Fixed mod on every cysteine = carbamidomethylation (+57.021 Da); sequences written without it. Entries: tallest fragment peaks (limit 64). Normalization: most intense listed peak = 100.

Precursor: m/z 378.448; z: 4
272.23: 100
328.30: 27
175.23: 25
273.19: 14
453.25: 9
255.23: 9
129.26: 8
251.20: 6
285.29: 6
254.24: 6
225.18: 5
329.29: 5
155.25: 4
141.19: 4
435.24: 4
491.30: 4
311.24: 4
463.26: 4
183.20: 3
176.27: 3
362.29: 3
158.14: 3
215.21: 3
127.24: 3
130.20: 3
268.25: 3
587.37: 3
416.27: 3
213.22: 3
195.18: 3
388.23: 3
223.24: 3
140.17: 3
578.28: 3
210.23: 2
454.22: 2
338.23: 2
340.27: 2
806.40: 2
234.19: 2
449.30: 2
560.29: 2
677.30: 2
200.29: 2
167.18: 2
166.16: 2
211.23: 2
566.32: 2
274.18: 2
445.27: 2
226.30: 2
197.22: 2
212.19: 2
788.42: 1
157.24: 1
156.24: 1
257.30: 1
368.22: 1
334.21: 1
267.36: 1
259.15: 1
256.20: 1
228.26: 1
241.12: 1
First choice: no peptide assigned

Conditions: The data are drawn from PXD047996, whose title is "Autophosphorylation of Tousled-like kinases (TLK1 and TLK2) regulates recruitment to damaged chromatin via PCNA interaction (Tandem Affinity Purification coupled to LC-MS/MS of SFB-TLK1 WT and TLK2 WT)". Sample: Homo sapiens. The study asks how Tousled-like kinases TLK1 and TLK2 are recruited to damaged chromatin. This dataset holds tandem affinity purification mass spectrometry of tagged wild-type TLK1 and TLK2 expressed in HEK293T cells to identify their interaction partners. Mass spectrometer: Orbitrap Fusion. Fragment m/z values are accurate only to about 0.5.